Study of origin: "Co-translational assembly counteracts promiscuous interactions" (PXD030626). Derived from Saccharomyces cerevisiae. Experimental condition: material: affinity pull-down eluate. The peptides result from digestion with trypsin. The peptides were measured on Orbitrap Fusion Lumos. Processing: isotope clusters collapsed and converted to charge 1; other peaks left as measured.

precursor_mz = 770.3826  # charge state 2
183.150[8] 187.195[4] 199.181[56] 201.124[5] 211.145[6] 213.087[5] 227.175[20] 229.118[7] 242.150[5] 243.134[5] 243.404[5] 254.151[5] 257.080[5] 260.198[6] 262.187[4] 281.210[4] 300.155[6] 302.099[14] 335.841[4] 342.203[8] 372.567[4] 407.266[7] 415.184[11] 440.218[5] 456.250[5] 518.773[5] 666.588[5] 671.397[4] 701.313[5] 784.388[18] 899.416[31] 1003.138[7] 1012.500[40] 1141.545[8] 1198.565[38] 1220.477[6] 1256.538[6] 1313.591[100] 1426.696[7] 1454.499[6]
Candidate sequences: {"LLDGELDFDDFLK": "99%"}
Mass error: +0.1 ppm
Share of listed intensity explained: 76%
Backbone bonds with an ion: 8 of 12
Source protein: DNA-directed RNA polymerase III subunit RPC2 (RET1, P22276)
Order not shown by the fragments: F8-D10, L12-K13
Peaks accounted for:
m/z 260.198: y2 +LK
m/z 407.266: y3 +F
m/z 784.388: y6 +FDD
m/z 899.416: y7 +D
m/z 1012.500: y8 +L
m/z 1141.545: y9 +E
m/z 1198.565: y10 +G
m/z 1313.591: y11 +D
m/z 227.175: b2 +LL
m/z 342.203: b3 +D
m/z 199.181: a2
m/z 201.124: int LD-CO
m/z 229.118: int LD
m/z 243.134: int EL
m/z 300.155: int GEL
m/z 302.099: int DGE
m/z 415.184: int LDGE